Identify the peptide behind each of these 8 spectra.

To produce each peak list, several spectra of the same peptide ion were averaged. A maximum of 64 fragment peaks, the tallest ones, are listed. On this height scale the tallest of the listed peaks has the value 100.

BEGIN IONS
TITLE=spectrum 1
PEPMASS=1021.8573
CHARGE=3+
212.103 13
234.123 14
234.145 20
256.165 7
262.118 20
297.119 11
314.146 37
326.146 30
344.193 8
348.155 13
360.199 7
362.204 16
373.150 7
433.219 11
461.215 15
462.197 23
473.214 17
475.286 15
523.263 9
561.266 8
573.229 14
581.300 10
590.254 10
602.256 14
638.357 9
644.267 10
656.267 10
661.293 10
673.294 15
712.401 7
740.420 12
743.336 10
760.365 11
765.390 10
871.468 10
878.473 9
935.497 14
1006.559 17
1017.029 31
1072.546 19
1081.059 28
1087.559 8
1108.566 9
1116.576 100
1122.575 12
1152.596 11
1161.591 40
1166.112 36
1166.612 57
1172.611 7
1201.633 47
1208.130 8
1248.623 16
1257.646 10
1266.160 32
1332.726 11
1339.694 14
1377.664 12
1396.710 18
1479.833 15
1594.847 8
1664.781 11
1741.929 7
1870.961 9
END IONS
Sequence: T(me)QNFEVVAQYQFDFGLRPSIAYLQSK 99%
Stretches of unproven order: T1-V6, F14-R17, P18-A21, S25-K26
Matched peaks: 234.145 y2, 362.204 y3, 475.286 y4, 638.357 y5, 1006.559 y9, 1479.833 y13, 740.420 y13++, 1594.847 y14, 1741.929 y15, 871.468 y15++, 935.497 y16++, 1017.029 y17++, 1081.059 y18++, 1116.576 y19++, 1166.112 y20++, 344.193 y3-H2O, 1072.546 y18-NH3++, 1166.612 y20++ M+1

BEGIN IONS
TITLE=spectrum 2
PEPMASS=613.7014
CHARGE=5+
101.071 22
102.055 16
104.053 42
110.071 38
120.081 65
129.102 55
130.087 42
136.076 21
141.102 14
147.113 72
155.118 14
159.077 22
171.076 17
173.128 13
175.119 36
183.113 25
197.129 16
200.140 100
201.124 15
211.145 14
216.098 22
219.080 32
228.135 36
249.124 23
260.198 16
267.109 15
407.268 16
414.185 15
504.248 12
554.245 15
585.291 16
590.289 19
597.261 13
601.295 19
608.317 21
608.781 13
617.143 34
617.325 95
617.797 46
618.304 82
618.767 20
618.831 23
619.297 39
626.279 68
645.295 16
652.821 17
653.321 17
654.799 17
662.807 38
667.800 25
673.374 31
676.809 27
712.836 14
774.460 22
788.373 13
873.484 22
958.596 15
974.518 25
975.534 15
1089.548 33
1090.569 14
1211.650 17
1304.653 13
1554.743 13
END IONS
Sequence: NIADAVNSVLTDTIADM(ox)SQDTSIHEFIK 90%
Protein's organism: Escherichia coli
Stretches of unproven order: N1-I2, A3-D4, A5-M17, S18-Q19, S22-I23, H24-E25
Matched peaks: 147.113 y1, 260.198 y2, 407.268 y3, 673.374 y5, 873.484 y7, 974.518 y8, 1089.548 y9, 1304.653 y11, 652.821 y11++, 228.135 b2, 414.185 b4, 129.102 y1-H2O, 130.087 y1-NH3, 200.140 a2, 101.071 immonium Q, 102.055 immonium E, 104.053 immonium M, 110.071 immonium H, 120.081 immonium F, 653.321 y11++ M+1, 975.534 y8 M+1, 1090.569 y9 M+1

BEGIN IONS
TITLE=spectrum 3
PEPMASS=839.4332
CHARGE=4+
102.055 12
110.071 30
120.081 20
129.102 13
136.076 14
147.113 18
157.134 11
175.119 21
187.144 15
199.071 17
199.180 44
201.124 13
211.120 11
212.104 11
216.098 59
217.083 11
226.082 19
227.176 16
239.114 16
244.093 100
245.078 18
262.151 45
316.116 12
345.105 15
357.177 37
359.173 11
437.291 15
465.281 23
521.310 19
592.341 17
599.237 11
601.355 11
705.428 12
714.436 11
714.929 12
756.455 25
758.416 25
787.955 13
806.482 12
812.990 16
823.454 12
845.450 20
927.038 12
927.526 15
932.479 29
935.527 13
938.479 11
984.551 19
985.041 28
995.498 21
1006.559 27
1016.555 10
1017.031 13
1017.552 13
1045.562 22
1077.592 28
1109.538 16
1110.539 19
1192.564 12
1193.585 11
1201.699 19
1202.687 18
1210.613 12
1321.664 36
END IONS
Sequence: IITHPNF(no2)NGNTLDNDIMLIKLSSPATLNSR 90%
Stretches of unproven order: T3-H4, P5-K20, P24-N28
Matched peaks: 175.119 y1, 262.151 y2, 758.416 y7, 845.450 y8, 932.479 y9, 1045.562 y10, 227.176 b2, 465.281 b4, 199.180 a2, 437.291 a4, 345.105 DND internal, 357.177 SPAT internal, 110.071 immonium H, 120.081 immonium F

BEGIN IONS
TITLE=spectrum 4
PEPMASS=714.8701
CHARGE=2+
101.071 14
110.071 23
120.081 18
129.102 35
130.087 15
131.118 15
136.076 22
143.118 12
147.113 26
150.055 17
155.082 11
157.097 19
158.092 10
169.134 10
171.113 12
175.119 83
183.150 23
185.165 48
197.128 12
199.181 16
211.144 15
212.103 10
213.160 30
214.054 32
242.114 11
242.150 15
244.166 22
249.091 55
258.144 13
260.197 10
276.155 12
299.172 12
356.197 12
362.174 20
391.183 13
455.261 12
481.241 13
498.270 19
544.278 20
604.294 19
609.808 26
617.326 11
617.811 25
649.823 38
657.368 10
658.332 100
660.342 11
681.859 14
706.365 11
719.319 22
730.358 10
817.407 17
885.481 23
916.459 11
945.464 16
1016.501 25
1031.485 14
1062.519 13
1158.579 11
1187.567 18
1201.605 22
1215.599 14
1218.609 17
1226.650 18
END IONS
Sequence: IVAQ(deam)AQAEIEAER 99%
Protein's organism: Escherichia coli
Stretches of unproven order: A3-Q4, A7-E8, I9-E12
Matched peaks: 175.119 y1, 617.326 y5, 817.407 y7, 945.464 y8, 1016.501 y9, 658.332 y12++, 213.160 b2, 158.092 y1-NH3, 185.165 a2, 101.071 immonium Q

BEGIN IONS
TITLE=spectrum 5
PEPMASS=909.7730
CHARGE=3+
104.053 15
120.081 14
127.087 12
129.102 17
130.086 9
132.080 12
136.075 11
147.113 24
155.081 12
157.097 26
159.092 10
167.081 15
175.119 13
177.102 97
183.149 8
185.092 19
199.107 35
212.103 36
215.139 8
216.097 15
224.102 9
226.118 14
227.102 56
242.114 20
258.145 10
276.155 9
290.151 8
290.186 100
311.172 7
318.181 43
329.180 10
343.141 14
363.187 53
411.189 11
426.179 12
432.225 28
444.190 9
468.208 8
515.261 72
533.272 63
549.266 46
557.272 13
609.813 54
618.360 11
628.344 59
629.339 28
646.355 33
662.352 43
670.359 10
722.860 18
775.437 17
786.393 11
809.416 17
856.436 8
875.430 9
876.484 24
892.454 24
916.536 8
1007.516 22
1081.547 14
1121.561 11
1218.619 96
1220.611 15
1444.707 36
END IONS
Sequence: (cm)-FLNTLYTMGPSPEPNMTILWSEK 99%
Protein's organism: Escherichia coli
Stretches of unproven order: F1-S11, P12-E13
Matched peaks: 147.113 y1, 276.155 y2, 363.187 y3, 549.266 y4, 662.352 y5, 775.437 y6, 876.484 y7, 1007.516 y8, 1121.561 y9, 1218.619 y10, 609.813 y10++, 1444.707 y12, 722.860 y12++, 129.102 y1-H2O, 130.086 y1-NH3, 258.145 y2-H2O, 224.102 GPS-H2O internal, 242.114 GPS internal, 311.172 LNT-H2O internal, 329.180 LNT internal, 343.141 PNM internal, 411.189 PSPE internal, 444.190 PNMT internal, 557.272 PNMTI internal, 670.359 PNMTIL internal, 104.053 immonium M, 120.081 immonium F, 136.075 immonium Y, 159.092 immonium W

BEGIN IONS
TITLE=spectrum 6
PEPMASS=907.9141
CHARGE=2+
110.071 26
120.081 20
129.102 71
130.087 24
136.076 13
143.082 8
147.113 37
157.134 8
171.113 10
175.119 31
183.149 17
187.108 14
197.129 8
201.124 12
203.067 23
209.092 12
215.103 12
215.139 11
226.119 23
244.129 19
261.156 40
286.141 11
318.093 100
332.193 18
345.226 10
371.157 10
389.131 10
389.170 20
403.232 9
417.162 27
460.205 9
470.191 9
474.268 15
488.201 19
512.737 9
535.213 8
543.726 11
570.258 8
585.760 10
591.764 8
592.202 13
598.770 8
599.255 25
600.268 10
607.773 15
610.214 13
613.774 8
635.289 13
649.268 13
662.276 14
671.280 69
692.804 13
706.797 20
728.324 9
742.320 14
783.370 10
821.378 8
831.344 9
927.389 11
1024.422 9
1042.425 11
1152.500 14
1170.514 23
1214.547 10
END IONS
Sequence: SDDVALPLEFTDAAANK with a potassium ion in place of a proton (+37.956 Da); the site is not settled 99%
Protein's organism: Escherichia coli
Matched peaks: 147.113 y1, 261.156 y2, 332.193 y3, 403.232 y4, 474.268 y5, 1214.547 y11, 607.773 y11++, 203.067 b2, 318.093 b3, 417.162 b4, 488.201 b5, 129.102 y1-H2O, 130.087 y1-NH3, 244.129 y2-NH3, 598.770 y11-H2O++, 470.191 b5-H2O, 389.170 a4, 460.205 a5, 286.141 DVA internal, 120.081 immonium F

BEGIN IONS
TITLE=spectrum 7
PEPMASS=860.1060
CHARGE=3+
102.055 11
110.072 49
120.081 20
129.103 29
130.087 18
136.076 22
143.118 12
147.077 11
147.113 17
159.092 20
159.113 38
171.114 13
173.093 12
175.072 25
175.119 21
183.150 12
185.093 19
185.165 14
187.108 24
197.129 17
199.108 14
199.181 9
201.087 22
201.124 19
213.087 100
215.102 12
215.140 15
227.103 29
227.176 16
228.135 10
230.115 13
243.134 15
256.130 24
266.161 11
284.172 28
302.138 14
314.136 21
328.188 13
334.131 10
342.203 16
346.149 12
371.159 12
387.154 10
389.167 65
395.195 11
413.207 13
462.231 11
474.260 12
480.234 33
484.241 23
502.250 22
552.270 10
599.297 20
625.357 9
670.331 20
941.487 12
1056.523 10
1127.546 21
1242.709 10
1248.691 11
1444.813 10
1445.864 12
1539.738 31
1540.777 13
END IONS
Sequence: SSVDILVPDLPESVADATVAT(fo)WHK 90%
Protein's organism: Escherichia coli
Stretches of unproven order: V3-D4, L6-L10, P11-V14, A17-V19, T21-W22
Matched peaks: 147.113 y1, 284.172 y2, 599.297 y4, 670.331 y5, 941.487 y8, 1056.523 y9, 1127.546 y10, 1539.738 y14, 175.072 b2, 389.167 b4, 502.250 b5, 129.103 y1-H2O, 130.087 y1-NH3, 266.161 y2-H2O, 256.130 b3-H2O, 371.159 b4-H2O, 484.241 b5-H2O, 147.077 a2, 474.260 a5, 302.138 SVD internal, 314.136 PES internal, 328.188 VDI internal, 342.203 DIL internal, 413.207 PESV internal, 552.270 PDLPE internal, 102.055 immonium E, 110.072 immonium H, 159.092 immonium W

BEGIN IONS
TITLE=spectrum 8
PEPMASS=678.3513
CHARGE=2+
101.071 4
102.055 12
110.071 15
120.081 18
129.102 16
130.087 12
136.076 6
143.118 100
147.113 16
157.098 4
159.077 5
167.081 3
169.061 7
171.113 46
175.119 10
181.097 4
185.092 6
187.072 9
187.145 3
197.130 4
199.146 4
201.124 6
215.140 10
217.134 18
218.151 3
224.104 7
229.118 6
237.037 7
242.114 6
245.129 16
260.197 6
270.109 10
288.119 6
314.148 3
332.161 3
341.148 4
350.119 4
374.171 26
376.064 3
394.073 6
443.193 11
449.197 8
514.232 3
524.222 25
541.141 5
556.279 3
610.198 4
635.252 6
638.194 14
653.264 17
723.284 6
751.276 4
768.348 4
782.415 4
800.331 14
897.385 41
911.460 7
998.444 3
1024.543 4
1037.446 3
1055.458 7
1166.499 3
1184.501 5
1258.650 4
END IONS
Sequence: PSFIELEEHVR 90%
Protein's organism: Escherichia coli
Stretches of unproven order: L6-V10
Matched peaks: 175.119 y1, 782.415 y6, 911.460 y7, 1024.543 y8, 1258.650 y10, 185.092 b2, 332.161 b3, 167.081 b2-H2O, 314.148 b3-H2O, 556.279 b5-H2O, 157.098 a2, 102.055 immonium E, 110.071 immonium H, 120.081 immonium F

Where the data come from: Taxonomy: Escherichia coli. The fragments were produced by HCD.